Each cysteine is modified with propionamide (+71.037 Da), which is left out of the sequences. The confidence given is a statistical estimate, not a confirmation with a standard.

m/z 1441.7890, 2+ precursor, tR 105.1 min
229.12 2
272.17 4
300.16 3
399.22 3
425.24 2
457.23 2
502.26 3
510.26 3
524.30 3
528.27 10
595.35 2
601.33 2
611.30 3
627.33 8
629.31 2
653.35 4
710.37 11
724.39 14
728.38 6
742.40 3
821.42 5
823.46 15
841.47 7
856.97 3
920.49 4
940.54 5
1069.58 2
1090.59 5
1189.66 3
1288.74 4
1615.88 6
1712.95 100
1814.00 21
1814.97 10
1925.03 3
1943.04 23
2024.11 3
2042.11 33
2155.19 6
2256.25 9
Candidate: EVVEAVTIVETPPMVVVGIVGYVETPR (firm, 99%)
Modifications: none | Calculated monoisotopic mass: 2881.5511 Da | Intensity explained: 88% | Bonds covered: 18 of 26 | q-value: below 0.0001 | Protein: Large ribosomal subunit protein uL3 (RPL3, P39023) | Protein's organism: Homo sapiens | Neutral mass: 2881.563 Da
Matched peaks:
229.12 2 b(2)
272.17 4 y(2)
300.16 3 internal VEA
399.22 3 internal VVEA
425.24 2 ?
457.23 2 b(4)
502.26 3 y(4)
510.26 3 b(5)-H2O
524.30 3 ?
528.27 10 b(5)
595.35 2 ?
601.33 2 y(5)
611.30 3 ?
627.33 8 b(6)
629.31 2 ?
653.35 4 ?
710.37 11 b(7)-H2O
724.39 14 ?
728.38 6 b(7)
742.40 3 ?
821.42 5 y(7)
823.46 15 b(8)-H2O
841.47 7 b(8)
856.97 3 y(16)++
920.49 4 y(8)
940.54 5 b(9)
1069.58 2 b(10)
1090.59 5 y(10)
1189.66 3 y(11)
1288.74 4 y(12)
1615.88 6 y(15)
1712.95 100 y(16)
1814.00 21 y(17)
1814.97 10 ?
1925.03 3 y(18)-H2O
1943.04 23 y(18)
2024.11 3 y(19)-H2O
2042.11 33 y(19)
2155.19 6 y(20)
2256.25 9 y(21)

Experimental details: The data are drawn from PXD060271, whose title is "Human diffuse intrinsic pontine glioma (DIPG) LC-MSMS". The sample was taken from Homo sapiens. Cleaved with trypsin. Instrument = Q Exactive HF; fragmentation = HCD.